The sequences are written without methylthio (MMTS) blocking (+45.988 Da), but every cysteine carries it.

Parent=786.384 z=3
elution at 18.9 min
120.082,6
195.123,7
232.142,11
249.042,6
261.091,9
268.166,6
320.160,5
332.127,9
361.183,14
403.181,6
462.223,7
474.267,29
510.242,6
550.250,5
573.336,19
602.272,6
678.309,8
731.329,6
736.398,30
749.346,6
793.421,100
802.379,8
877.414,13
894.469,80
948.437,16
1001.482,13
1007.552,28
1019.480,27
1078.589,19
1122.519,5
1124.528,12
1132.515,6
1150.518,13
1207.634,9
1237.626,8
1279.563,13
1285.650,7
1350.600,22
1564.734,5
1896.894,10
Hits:
  FATTEQAQAAMEALTGYVLEGR: high
Calculated monoisotopic mass: 2356.1369 Da | Matched intensity: 83% | Measured neutral mass: 2356.130 Da | Residues whose order the peaks leave open: F1-T3, T4-E5, Q8-A9, G21-R22
Peak annotations: y2 = 232.14; y3 = 361.18; y4 = 474.27; y5 = 573.34; y6 = 736.40; y7 = 793.42; y8 = 894.47; y9 = 1007.55; y10 = 1078.59; y11 = 1207.63; b3 = 320.16; b5 = 550.25; b6 = 678.31; b7 = 749.35; b9 = 948.44; b10 = 1019.48; b11 = 1150.52; b12 = 1279.56; b13 = 1350.60; b15 = 1564.73; b7-H2O = 731.33; b11-H2O = 1132.52; a11 = 1122.52; ME internal = 261.09; AME internal = 332.13; ATTE internal = 403.18; immonium F = 120.08

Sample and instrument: In terms of species, the sample is from Trypanosoma brucei. Sample details: strain: procyclic form; material: cells; genotype: N-terminal BioID2 fusion of TbUnc119 (3HA-BioID2-TbUnc119), cumate-inducible; treatment: proximity biotinylation bait: TbUnc119; extract: streptavidin affinity-purified biotinylated proteins, on-bead trypsin digest. The enzyme used for digestion was trypsin. Run on TripleTOF 5600.